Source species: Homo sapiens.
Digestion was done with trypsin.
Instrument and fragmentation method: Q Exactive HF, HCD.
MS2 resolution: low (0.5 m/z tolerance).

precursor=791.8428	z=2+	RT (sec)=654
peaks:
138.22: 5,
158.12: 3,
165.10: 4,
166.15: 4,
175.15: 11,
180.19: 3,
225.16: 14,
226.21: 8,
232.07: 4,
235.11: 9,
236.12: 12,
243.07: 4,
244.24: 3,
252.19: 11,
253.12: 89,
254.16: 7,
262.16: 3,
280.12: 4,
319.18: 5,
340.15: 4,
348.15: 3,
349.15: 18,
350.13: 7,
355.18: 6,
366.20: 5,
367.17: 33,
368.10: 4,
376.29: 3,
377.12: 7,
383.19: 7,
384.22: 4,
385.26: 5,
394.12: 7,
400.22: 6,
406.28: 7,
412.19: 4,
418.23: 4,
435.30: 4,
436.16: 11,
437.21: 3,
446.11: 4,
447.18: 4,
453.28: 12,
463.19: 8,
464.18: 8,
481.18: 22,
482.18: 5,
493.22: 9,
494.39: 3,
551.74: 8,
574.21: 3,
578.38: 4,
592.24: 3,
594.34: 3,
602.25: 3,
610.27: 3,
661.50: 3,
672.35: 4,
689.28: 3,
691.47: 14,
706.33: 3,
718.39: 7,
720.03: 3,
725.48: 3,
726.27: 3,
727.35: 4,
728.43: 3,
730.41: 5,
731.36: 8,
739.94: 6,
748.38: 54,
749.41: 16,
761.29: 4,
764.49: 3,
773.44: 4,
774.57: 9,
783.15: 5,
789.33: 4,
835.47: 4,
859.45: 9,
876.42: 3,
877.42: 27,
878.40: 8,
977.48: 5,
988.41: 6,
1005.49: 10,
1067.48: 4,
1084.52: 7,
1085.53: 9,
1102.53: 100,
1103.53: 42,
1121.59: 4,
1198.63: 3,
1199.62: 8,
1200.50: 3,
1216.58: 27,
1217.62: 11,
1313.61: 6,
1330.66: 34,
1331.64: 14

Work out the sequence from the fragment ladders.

Precursor: m/z 791.8428; charge: 2+; neutral mass: 1581.671 Da.

y series, read from the C-terminus, starting from water plus a proton (19.018):
y1 175.15: +156.13 = R
y2 232.07: +56.92 = G
y3 319.18: +87.11 = S
y4 406.28: +87.10 = S
y5 493.22: +86.94 = S
y6 594.34: +101.12 = T
y7 691.47: +97.13 = P
y8 748.38: +56.91 = G
y9 877.42: +129.04 = E
y10 1005.49: +128.07 = K/Q
y11 1102.53: +97.04 = P
y12 1216.58: +114.05 = N
y13 1330.66: +114.08 = N
Last y -> MH+ (whole peptide): 252.02 = a mass that would fit D + H

b ions: N-terminus first, starting mass one proton (1.007):
b2 253.12: +252.11 = a mass that would fit D + H
b3 367.17: +114.05 = N
b4 481.18: +114.01 = N
b5 578.38: +97.20 = P
b6 706.33: +127.95 = K/Q
b7 835.47: +129.14 = E

Putting the steps together: [252.11 Da]NNP(K/Q)EGPTSSSGR. This is not a full sequence.

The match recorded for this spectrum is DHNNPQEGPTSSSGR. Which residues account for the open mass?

252.11: DH, 252.086 by calculation
Calculated mass 1581.677 Da; observed 1581.671 Da.

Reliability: very strong, 99%
Fragment matches: [(158.12, "y1-NH3"), (175.15, "y1"), (225.16, "a2"), (232.07, "y2"), (235.11, "b2-H2O"), (236.12, "b2-NH3"), (253.12, "b2"), (319.18, "y3"), (349.15, "b3-H2O"), (367.17, "b3"), (368.10, "b3 M+1"), (406.28, "y4"), (453.28, "a4"), (463.19, "b4-H2O"), (464.18, "b4-NH3"), (481.18, "b4"), (482.18, "b4 M+1"), (493.22, "y5"), (494.39, "y5 M+1"), (551.74, "y11 2+"), (578.38, "b5"), (594.34, "y6"), (689.28, "b6-NH3"), (691.47, "y7"), (706.33, "b6"), (730.41, "y8-H2O"), (731.36, "y8-NH3"), (748.38, "y8"), (749.41, "y8 M+1"), (835.47, "b7"), (859.45, "y9-H2O"), (877.42, "y9"), (878.40, "y9 M+1"), (988.41, "y10-NH3"), (1005.49, "y10"), (1084.52, "y11-H2O"), (1085.53, "y11-NH3"), (1102.53, "y11"), (1103.53, "y11 M+1"), (1198.63, "y12-H2O"), (1199.62, "y12-NH3"), (1200.50, "y12-NH3 M+1"), (1216.58, "y12"), (1217.62, "y12 M+1"), (1313.61, "y13-NH3"), (1330.66, "y13"), (1331.64, "y13 M+1")]